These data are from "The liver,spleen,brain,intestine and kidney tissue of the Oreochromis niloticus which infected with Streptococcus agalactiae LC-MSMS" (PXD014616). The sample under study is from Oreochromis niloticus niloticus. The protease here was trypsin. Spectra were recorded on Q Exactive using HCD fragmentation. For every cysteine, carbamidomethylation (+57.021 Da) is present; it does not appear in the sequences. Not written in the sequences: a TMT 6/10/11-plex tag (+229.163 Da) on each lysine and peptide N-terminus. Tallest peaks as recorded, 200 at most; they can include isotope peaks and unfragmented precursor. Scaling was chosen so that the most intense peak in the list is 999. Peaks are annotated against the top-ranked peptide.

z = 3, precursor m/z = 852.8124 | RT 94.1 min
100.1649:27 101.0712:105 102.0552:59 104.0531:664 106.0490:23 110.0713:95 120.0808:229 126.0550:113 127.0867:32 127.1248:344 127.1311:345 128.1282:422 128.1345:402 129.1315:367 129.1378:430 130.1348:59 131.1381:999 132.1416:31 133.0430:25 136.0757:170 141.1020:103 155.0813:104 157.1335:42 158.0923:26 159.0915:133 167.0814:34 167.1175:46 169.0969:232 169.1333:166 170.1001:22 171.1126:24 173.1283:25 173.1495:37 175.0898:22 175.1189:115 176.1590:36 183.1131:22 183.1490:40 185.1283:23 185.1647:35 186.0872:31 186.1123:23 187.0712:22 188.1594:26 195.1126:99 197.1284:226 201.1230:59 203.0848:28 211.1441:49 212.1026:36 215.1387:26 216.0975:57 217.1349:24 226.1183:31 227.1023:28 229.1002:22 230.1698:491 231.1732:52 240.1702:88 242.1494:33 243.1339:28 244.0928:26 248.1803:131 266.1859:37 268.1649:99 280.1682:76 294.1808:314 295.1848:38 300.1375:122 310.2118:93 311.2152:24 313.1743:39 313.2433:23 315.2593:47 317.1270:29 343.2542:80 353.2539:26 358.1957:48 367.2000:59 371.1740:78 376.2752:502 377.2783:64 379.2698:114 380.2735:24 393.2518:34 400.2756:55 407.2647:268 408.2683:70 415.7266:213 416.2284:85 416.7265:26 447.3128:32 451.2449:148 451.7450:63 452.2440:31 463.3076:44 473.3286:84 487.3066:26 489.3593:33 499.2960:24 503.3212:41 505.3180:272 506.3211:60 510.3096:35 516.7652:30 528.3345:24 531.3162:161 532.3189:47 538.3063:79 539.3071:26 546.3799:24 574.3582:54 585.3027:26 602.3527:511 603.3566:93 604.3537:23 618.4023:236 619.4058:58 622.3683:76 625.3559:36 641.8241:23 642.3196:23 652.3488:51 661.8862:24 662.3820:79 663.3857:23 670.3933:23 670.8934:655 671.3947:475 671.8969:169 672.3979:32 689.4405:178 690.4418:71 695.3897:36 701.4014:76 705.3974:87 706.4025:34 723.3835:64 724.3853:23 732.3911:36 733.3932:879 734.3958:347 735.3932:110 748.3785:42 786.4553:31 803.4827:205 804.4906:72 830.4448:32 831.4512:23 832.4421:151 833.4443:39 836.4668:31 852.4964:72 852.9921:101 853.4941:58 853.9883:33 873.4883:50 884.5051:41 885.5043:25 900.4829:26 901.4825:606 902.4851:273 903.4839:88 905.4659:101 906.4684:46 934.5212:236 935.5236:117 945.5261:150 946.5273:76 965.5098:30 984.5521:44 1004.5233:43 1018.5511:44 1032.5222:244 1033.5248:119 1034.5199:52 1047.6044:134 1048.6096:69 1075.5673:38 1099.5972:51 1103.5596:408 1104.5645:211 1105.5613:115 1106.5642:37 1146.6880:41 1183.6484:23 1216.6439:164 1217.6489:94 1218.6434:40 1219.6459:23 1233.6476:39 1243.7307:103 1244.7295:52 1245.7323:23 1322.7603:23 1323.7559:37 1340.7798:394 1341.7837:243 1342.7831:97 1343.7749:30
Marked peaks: y(1) +K (376.2752) | y(2) +E (505.3180) | y(3) +L (618.4023) | y(4) +A (689.4405) | y(5) +N (803.4827) | y(6) +M (934.5212) | y(7) +I (1047.6044) | y(9) +PV (1243.7307) | y(9)²⁺ (622.3683) | y(10) +P (1340.7798) | y(10)²⁺ (670.8934) | b(1) +I (343.2542) | b(2) +G (400.2756) | b(3) +M (531.3162) | b(4) +A (602.3527) | b(5) +M (733.3932) | b(6) +P (830.4448) | b(7) +A (901.4825) | b(8) +M (1032.5222) | b(9) +A (1103.5596) | b(10) +I (1216.6439) | y(2)-H2O (487.3066) | y(5)-NH3 (786.4553) | y(10)-H2O (1322.7603) | y(10)-NH3 (1323.7559) | y(10)-H2O²⁺ (661.8862) | y(10)-NH3²⁺ (662.3820) | a(1) (315.2593) | a(3) (503.3212) | a(4) (574.3582) | a(5) (705.3974) | a(7) (873.4883) | a(8) (1004.5233) | a(9) (1075.5673) | int PA-CO (141.1020) | int AI-CO (157.1335) | int NA-CO (158.0923) | int PP-CO (167.1175) | int PA (169.0969) | int PV-CO (169.1333) | int MA-CO (175.0898) | int IP-CO (183.1490) | int AI (185.1283) | int NA (186.0872) | int PP (195.1126) | int PV (197.1284) | int MA (203.0848) | int IP (211.1441) | int LE-CO (215.1387) | int MP (229.1002) | int LE (243.1339) | int PPV (294.1808) | int AMP (300.1375) | int PVI (310.2118) | int MNA (317.1270) | int AMPA (371.1740) | int IPPV (407.2647) | int PPVIM (538.3063) | int PPVIMN (652.3488) | immonium E (102.0552) | immonium M (104.0531) | tag ion (230.1698) | reporter ion (127.1248) | reporter ion (127.1311) | reporter ion (128.1282) | reporter ion (128.1345) | reporter ion (129.1315) | reporter ion (129.1378) | reporter ion (130.1348) | reporter ion (131.1381) | reporter ion M+1 (132.1416) | int PA M+1 (170.1001) | tag ion M+1 (231.1732) | int PPV M+1 (295.1848) | int PVI M+1 (311.2152) | y(1) M+1 (377.2783) | int IPPV M+1 (408.2683) | y(2) M+1 (506.3211) | b(3) M+1 (532.3189) | int PPVIM M+1 (539.3071) | b(4) M+1 (603.3566) | y(3) M+1 (619.4058) | y(10)²⁺ M+1 (671.3947) | y(10)²⁺ M+2 (671.8969) | y(10)²⁺ M+3 (672.3979) | y(4) M+1 (690.4418) | a(5) M+1 (706.4025) | b(5) M+1 (734.3958) | b(5) M+2 (735.3932) | y(5) M+1 (804.4906) | b(6) M+1 (831.4512) | b(7) M+1 (902.4851) | b(7) M+2 (903.4839) | y(6) M+1 (935.5236) | b(8) M+1 (1033.5248) | b(8) M+2 (1034.5199) | y(7) M+1 (1048.6096) | b(9) M+1 (1104.5645) | b(9) M+2 (1105.5613) | b(9) M+3 (1106.5642) | b(10) M+1 (1217.6489) | b(10) M+2 (1218.6434) | b(10) M+3 (1219.6459) | y(9) M+1 (1244.7295) | y(9) M+2 (1245.7323) | y(10) M+1 (1341.7837) | y(10) M+2 (1342.7831) | y(10) M+3 (1343.7749)
Top hit: IGMAMPAMAIPPVIMNALEK, very high
PTMs: only the fixed ones; Molecular formula: C109[13C]8H200N24[15N]2O28S4; Theoretical neutral mass: 2555.4117 Da; Error: +1.4 ppm; Bond coverage: 18 of 19; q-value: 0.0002; Protein's organism: Oreochromis niloticus; Precursor neutral mass: 2555.415 Da; Stretches of unproven order: P12-V13